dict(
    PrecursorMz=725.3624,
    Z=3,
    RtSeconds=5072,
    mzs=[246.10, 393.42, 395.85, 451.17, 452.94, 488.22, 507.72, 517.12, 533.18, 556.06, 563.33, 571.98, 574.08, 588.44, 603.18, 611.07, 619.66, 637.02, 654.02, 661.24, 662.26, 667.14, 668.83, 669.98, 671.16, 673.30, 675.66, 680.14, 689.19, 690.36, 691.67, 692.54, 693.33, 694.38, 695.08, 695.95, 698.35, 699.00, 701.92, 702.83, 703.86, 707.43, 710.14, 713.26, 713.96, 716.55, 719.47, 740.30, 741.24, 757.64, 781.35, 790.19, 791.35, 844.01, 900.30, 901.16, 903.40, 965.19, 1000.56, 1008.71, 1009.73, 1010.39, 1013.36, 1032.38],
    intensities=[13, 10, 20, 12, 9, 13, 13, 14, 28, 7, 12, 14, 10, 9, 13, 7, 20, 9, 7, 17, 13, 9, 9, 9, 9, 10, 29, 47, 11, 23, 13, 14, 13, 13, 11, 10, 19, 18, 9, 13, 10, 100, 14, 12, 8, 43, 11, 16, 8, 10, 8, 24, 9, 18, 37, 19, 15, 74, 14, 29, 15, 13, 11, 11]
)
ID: (tmtpro)-K(succ)QELEEIC(cam)HDLEAR
Estimated confidence: 90%
Mods: a TMTpro tag on the N-terminus, succinylation on K1 and carbamidomethylation on C8; Calculated monoisotopic mass: 2173.0646 Da; Precursor mass error: +0.4 ppm; Explained intensity: 29%; Bond coverage: 11 of 13; Source protein: Myosin-9 (MYH9, P35579); Stretches of unproven order: I7-C8, L11-E12
Fragment matches: 246.10: y2 +AR, 488.22: y4 +LE, 603.18: y5 +D, 740.30: y6 +H, 1013.36: y8 +IC(cam), 533.18: b1 +(tmtpro)-K(succ), 661.24: b2 +Q, 395.85: b3++ +E, 903.40: b4 +L, 1032.38: b5 +E, 844.01: b10++, 965.19: b12++ +LE, 1000.56: b13++ +A, 900.30: y7 or b11++, 719.47: precursor-H2O+++, 741.24: y6 13C

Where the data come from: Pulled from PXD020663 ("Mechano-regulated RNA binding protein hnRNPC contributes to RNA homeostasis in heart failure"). The sample was obtained from Homo sapiens. Proteins were cut into peptides with trypsin. Acquired on Orbitrap Fusion Lumos with CID. Fragment m/z values are accurate only to about 0.5.